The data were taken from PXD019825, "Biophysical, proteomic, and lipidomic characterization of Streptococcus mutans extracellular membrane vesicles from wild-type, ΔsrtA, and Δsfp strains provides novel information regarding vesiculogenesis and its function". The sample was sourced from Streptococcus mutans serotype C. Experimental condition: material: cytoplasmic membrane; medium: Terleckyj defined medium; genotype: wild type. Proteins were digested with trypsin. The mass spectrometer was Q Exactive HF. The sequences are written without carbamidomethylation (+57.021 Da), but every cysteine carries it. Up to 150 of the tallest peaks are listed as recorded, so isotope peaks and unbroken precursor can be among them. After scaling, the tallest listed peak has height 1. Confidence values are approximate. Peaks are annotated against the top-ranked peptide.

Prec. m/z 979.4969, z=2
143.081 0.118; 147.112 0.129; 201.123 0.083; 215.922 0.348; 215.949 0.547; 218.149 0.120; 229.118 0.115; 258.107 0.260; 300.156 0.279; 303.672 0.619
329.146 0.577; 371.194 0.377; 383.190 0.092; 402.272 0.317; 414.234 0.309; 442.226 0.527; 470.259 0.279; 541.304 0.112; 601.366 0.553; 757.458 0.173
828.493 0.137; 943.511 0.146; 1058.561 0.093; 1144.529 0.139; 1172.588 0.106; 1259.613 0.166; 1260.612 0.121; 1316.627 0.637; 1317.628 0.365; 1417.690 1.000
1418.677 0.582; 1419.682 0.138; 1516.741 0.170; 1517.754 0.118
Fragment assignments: 147.112: y1; 218.149: y2; 402.272: y4; 601.366: y6; 757.458: y8; 828.493: y9; 943.511: y10; 1058.561: y11; 1172.588: y12; 1259.613: y13; 1316.627: y14; 1417.690: y15; 1516.741: y16; 143.081: b2; 329.146: b4; 442.226: b5; 541.304: b6; 201.123: y2-NH3; 414.234: a5; 229.118: int DL; 258.107: int AAD; 300.156: int ADL; 371.194: int AADL; 1260.612: y13 M+1; 1317.628: y14 M+1; 1517.754: y16 M+1
Suggested sequence: AAADLVTGSNDDAGVAQAIAK
P(correct): 99%
Elemental formula: C81H136N24O32; Calculated monoisotopic mass: 1956.9752 Da; Bonds covered: 15 of 20; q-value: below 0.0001; Protein: Cof-type HAD-IIB family hydrolase (IGS65_005730, A0AAX1K0Z1); Observed mass: 1956.979 Da; Order taken from the database: A3-D4, G14-V15, A16-Q17, A18-I19